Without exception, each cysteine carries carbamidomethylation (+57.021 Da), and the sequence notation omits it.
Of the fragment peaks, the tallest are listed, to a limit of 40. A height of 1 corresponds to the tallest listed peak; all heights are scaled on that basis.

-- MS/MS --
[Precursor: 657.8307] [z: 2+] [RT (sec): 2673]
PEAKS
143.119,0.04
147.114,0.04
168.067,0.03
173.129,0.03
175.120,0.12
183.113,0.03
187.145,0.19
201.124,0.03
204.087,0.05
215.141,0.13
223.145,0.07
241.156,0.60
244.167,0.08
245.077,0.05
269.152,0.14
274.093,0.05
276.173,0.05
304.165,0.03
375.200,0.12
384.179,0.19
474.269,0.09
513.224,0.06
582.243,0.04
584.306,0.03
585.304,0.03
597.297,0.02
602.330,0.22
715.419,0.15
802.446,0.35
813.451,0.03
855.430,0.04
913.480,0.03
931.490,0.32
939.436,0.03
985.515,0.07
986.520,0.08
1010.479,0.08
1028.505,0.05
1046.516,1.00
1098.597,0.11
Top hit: (+26)-ELDESLQVAER
Reliability: strong, 90%
Also possible: none
Modified residues: an acetaldehyde adduct on the N-terminus | Theoretical neutral mass: 1313.6463 Da | Precursor mass error: +0.4 ppm | Matched intensity: 75% | Bond coverage: 9 of 10 | Protein match: Clusterin (CLU, P10909) | Residues: 326-336 | Measured neutral mass: 1313.647 Da | Residues the ladder does not order: E1-L2
Assigned peaks: 173.129 [SL-CO internal], 175.120 [y1], 183.113 [SL-H2O internal], 201.124 [SL internal], 241.156 [a2], 245.077 [DE internal], 269.152 [b2], 304.165 [y2], 375.200 [y3], 384.179 [b3], 474.269 [y4], 513.224 [b4], 582.243 [b5-H2O], 585.304 [y5-NH3], 602.330 [y5], 715.419 [y6], 802.446 [y7], 913.480 [y8-H2O], 931.490 [y8], 1028.505 [y9-H2O], 1046.516 [y9]

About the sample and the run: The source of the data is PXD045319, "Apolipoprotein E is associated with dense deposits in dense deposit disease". Sample origin: Homo sapiens. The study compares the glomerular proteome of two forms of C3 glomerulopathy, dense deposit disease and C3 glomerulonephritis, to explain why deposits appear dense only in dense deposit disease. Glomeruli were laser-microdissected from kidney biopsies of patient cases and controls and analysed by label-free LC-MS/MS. Sample conditions: material: laser-microdissected glomeruli (FFPE kidney biopsy); clinical group: dense deposit disease. Protease: trypsin.